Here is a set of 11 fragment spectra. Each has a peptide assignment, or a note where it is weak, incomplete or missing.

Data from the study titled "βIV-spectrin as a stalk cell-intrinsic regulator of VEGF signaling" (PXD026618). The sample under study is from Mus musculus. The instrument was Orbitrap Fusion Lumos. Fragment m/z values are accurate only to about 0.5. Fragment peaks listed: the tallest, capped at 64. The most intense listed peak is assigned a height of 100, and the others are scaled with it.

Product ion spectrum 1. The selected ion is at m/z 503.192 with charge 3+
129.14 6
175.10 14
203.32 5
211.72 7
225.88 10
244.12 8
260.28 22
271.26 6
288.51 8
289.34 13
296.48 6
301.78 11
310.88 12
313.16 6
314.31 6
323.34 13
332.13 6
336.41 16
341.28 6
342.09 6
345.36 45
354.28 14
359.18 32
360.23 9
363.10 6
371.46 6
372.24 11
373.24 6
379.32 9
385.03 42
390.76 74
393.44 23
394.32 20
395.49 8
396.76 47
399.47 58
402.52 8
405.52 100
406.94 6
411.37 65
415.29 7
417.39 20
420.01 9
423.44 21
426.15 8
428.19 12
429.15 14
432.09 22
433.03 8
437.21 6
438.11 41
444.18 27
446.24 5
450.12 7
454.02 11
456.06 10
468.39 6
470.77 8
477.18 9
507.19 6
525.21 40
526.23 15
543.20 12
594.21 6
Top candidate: RRHS[Phospho]TS[Phospho]PS[Phospho]PSR
Reliability: more likely than not
Other contenders: RRHS[Phospho]T[Phospho]S[Phospho]PSPSR (less likely); RRHST[Phospho]S[Phospho]PS[Phospho]PSR (less likely)
The doubt is over which residue is modified.
Protein match: U2 snRNP-associated SURP motif-containing protein (U2surp, Q6NV83) | Neutral mass: 1506.554 Da
Fragment assignments for the leading candidate:
* 175.10 = y1 +R
* 359.18 = y3 +PS
* 446.24 = y7 2+
* 399.47 = y9 3+ +HS[Phospho]
* 313.16 = b2 +RR
* 450.12 = b3 +H
* 225.88 = b3 2+
* 244.12 = y2-H2O
* 341.28 = y3-H2O
* 428.19 = y4-H3PO4
* 260.28 = b4-H3PO4 2+
* 310.88 = b5-H3PO4 2+
* 129.14 = a1
* 470.77 = precursor-H3PO4 3+
* 360.23 = y3 isotope

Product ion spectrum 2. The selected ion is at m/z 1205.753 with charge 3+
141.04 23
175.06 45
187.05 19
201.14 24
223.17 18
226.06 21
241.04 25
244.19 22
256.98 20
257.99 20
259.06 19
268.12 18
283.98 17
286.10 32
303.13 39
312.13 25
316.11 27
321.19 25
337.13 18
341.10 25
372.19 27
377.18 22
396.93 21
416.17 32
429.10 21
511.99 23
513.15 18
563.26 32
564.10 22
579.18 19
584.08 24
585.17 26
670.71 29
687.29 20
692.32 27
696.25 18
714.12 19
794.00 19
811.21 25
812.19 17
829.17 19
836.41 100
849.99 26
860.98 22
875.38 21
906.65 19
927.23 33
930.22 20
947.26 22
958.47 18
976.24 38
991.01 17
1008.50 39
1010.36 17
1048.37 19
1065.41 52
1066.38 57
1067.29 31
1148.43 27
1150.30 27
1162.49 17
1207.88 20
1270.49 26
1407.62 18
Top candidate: no peptide assigned
Neutral mass: 3614.237 Da

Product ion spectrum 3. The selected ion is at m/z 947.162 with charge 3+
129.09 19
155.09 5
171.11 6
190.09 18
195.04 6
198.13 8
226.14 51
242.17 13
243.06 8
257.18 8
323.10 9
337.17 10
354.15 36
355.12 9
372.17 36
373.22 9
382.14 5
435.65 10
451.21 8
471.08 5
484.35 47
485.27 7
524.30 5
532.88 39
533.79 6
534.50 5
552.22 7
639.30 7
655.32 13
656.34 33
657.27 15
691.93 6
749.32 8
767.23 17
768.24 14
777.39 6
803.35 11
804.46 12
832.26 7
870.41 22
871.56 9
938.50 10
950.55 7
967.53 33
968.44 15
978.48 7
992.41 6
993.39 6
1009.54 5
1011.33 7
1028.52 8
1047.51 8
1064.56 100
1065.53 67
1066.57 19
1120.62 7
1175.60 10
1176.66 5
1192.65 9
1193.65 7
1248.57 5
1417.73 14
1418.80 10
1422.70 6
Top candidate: no reliable match
Neutral mass: 2838.464 Da

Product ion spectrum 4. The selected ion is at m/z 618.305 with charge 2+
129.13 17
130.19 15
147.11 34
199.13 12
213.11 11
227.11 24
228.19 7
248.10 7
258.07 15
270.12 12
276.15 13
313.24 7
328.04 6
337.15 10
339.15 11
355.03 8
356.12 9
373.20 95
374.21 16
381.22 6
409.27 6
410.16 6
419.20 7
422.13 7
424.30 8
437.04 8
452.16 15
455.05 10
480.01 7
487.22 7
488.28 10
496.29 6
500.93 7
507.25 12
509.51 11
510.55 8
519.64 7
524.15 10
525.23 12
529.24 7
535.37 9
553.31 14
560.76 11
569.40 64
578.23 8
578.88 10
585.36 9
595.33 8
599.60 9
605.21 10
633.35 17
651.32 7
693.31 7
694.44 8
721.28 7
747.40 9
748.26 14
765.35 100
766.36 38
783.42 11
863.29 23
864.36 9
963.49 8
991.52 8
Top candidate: RLS[Phospho]LTPDPEK
Reliability: highly likely
Protein match: FK506-binding protein 15 (Fkbp15, Q6P9Q6) | Neutral mass: 1234.595 Da | Order not shown by the fragments: R1-L2, L4-T5
Fragment assignments:
* 147.11 = y1 +K
* 276.15 = y2 +E
* 373.20 = y3 +P
* 488.28 = y4 +D
* 585.36 = y5 +P
* 270.12 = b2 +RL
* 437.04 = b3 +S[Phospho]
* 651.32 = b5 +LT
* 748.26 = b6 +P
* 863.29 = b7 +D
* 258.07 = y2-H2O
* 356.12 = y3-NH3
* 339.15 = b3-H3PO4
* 419.20 = b3-H2O
* 452.16 = b4-H3PO4
* 553.31 = b5-H3PO4
* 633.35 = b5-H2O
* 765.35 = b7-H3PO4
* 991.52 = b9-H3PO4
* 496.29 = b9-H3PO4 2+
* 409.27 = a3
* 129.13 = a1 or y1-H2O
* 569.40 = precursor-H3PO4 2+
* 374.21 = y3 isotope
* 766.36 = b7-H3PO4 isotope
* 864.36 = b7 isotope

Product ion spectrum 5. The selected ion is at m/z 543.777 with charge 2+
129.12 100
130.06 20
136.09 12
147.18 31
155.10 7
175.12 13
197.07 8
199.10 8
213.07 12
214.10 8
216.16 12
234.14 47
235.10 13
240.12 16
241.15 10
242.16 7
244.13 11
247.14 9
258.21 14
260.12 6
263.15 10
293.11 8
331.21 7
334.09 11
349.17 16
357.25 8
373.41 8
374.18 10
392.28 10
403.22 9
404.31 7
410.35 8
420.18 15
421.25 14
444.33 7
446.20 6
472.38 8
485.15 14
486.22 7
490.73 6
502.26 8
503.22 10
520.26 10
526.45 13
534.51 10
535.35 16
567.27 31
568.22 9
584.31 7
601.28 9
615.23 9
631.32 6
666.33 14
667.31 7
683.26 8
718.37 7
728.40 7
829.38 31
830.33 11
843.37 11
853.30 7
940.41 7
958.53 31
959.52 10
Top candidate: KEYVFADSK
Reliability: highly likely
Neutral mass: 1085.539 Da | Order not shown by the fragments: none
Fragment assignments:
* 147.18 = y1 +K
* 234.14 = y2 +S
* 349.17 = y3 +D
* 420.18 = y4 +A
* 567.27 = y5 +F
* 666.33 = y6 +V
* 829.38 = y7 +Y
* 958.53 = y8 +E
* 258.21 = b2 +KE
* 520.26 = b4 +YV
* 667.31 = b5 +F
* 853.30 = b7 +AD
* 129.12 = y1-H2O
* 216.16 = y2-H2O
* 331.21 = y3-H2O
* 240.12 = b2-H2O
* 502.26 = b4-H2O
* 503.22 = b4-NH3
* 403.22 = b3-H2O or y4-NH3
* 136.09 = imm Y
* 568.22 = y5 isotope
* 830.33 = y7 isotope
* 959.52 = y8 isotope

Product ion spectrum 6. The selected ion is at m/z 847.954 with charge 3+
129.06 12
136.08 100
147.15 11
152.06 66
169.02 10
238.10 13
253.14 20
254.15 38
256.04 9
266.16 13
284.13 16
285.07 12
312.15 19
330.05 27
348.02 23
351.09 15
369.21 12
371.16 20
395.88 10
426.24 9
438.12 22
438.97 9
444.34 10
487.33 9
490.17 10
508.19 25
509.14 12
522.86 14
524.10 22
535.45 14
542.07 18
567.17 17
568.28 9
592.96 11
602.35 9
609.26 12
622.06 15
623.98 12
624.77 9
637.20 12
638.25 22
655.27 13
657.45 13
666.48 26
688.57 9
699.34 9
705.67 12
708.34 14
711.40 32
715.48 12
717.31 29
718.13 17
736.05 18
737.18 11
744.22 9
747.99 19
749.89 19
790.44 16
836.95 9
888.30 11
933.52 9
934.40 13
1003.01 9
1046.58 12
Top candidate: RPDS[Phospho]EAS[Phospho]T[Phospho]IS[Phospho]DEDYFHSHK picked at isotope +1
Reliability: highly likely
Protein match: Protein FAM83D (Fam83d, Q9D7I8) | Neutral mass: 2540.840 Da (M+1 peak) | Order not shown by the fragments: R1-P2, S4-E12, D13-Y14
Fragment assignments:
* 147.15 = y1 +K
* 284.13 = y2 +H
* 371.16 = y3 +S
* 508.19 = y4 +H
* 655.27 = y5 +F
* 933.52 = y7 +DY
* 254.15 = b2 +RP
* 369.21 = b3 +D
* 266.16 = y2-H2O
* 490.17 = y4-H2O
* 438.12 = b4-H3PO4
* 567.17 = b5-H3PO4
* 129.06 = a1 or y1-H2O
* 637.20 = a5 or y5-H2O
* 638.25 = b6-H3PO4 or y5-NH3
* 136.08 = imm Y
* 438.97 = b4-H3PO4 isotope

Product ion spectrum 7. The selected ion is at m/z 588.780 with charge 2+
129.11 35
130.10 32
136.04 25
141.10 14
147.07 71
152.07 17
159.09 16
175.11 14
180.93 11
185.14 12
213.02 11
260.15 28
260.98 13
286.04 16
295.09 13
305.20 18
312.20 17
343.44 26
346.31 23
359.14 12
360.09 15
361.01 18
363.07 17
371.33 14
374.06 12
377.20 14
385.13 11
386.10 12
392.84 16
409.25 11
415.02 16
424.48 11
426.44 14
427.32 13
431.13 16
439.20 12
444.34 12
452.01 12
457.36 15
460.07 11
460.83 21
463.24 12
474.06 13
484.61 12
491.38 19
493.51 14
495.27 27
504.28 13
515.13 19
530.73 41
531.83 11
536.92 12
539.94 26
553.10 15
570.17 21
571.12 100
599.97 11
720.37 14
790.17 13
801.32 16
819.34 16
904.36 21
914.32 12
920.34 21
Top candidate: ES[Phospho]SLATFTIK
Reliability: about even
Other contenders: ESS[Phospho]LATFTIK (less likely)
The doubt is over which residue is modified.
Neutral mass: 1175.545 Da
Fragment assignments for the leading candidate:
* 147.07 = y1 +K
* 260.15 = y2 +I
* 305.20 = y5 2+ +TFT
* 129.11 = y1-H2O
* 286.04 = b3-H3PO4
* 571.12 = b6-H3PO4
* 819.34 = b8-H3PO4
* 539.94 = precursor-H3PO4 2+

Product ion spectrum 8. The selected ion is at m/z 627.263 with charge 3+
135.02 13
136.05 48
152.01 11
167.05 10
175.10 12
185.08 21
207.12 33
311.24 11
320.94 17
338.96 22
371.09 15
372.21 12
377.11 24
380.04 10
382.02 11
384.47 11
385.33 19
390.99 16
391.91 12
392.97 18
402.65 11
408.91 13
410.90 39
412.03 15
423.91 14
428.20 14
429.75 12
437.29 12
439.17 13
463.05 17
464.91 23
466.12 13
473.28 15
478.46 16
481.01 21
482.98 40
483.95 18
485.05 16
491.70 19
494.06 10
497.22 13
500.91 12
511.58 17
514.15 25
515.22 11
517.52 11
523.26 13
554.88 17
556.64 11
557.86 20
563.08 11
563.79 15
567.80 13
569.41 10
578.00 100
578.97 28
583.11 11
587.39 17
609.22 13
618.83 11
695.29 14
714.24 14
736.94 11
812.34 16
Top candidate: AGYTTDESSSS[Phospho]SLHTTR
Reliability: about even
Other contenders: AGYTTDESSS[Phospho]SSLHTTR (less likely); AGYTTDESSSSS[Phospho]LHTTR (less likely); AGYTTDESS[Phospho]SSSLHTTR (less likely)
The doubt is over which residue is modified.
Protein match: RNA-binding protein FXR2 (Fxr2, Q9WVR4) | Neutral mass: 1878.767 Da
Fragment assignments for the leading candidate:
* 175.10 = y1 +R
* 377.11 = y3 +TT
* 514.15 = y4 +H
* 714.24 = y6 +SL
* 392.97 = b4
* 494.06 = b5 +T
* 578.00 = b12-H3PO4 2+
* 609.22 = b6 or y5-H2O
* 136.05 = imm Y
* 515.22 = y4 isotope

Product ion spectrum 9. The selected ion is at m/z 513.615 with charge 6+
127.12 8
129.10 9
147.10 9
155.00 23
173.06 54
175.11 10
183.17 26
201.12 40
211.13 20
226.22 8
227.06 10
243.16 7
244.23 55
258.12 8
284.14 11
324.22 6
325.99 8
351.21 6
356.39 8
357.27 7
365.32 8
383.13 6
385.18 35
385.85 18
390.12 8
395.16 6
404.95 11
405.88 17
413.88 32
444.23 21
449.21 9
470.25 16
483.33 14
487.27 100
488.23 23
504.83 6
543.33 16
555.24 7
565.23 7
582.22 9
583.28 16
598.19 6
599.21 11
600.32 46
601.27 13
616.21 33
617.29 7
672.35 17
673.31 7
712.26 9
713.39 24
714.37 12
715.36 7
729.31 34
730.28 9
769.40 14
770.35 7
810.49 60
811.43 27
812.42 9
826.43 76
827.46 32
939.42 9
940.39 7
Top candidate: not identified
Neutral mass: 3075.646 Da

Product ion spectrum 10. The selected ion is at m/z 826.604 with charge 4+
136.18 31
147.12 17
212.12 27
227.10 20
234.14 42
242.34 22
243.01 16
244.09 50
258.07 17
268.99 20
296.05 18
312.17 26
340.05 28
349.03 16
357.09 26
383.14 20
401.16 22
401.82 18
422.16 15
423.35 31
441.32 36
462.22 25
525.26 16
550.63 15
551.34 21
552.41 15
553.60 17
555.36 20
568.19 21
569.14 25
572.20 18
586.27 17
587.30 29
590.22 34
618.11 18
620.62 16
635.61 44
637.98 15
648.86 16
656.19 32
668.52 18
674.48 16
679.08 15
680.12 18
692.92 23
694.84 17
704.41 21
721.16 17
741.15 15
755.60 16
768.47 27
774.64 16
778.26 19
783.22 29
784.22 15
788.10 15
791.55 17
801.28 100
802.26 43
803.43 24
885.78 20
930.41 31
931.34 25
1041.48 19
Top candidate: not identified
Neutral mass: 3302.387 Da

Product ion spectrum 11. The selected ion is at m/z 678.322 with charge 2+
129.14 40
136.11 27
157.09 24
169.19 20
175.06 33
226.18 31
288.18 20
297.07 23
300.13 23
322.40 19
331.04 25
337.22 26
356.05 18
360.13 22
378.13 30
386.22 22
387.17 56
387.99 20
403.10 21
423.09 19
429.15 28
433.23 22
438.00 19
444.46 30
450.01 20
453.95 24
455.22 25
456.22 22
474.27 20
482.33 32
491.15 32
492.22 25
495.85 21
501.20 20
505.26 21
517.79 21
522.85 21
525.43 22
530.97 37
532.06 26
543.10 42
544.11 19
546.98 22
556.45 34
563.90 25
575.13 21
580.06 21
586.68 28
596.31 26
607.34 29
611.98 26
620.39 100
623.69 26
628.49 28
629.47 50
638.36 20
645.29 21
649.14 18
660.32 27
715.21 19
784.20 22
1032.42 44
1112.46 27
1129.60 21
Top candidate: KPTFQLSS[Phospho]PDR
Reliability: more likely than not
Other contenders: KPTFQLS[Phospho]SPDR (less likely)
The doubt is over which residue is modified.
Protein match: Deoxynucleotidyltransferase terminal-interacting protein 2 (Dnttip2, Q8R2M2) | Neutral mass: 1354.629 Da
Fragment assignments for the leading candidate:
* 175.06 = y1 +R
* 387.17 = y3 +PD
* 226.18 = b2 +KP
* 474.27 = b4 +TF
* 715.21 = b6 +QL
* 157.09 = y1-H2O
* 543.10 = y5-H3PO4
* 1032.42 = y9-H3PO4
* 1112.46 = y9-H2O
* 1129.60 = y10-H3PO4
* 629.47 = precursor-H3PO4 2+
* 387.99 = y3 isotope
* 544.11 = y5-H3PO4 isotope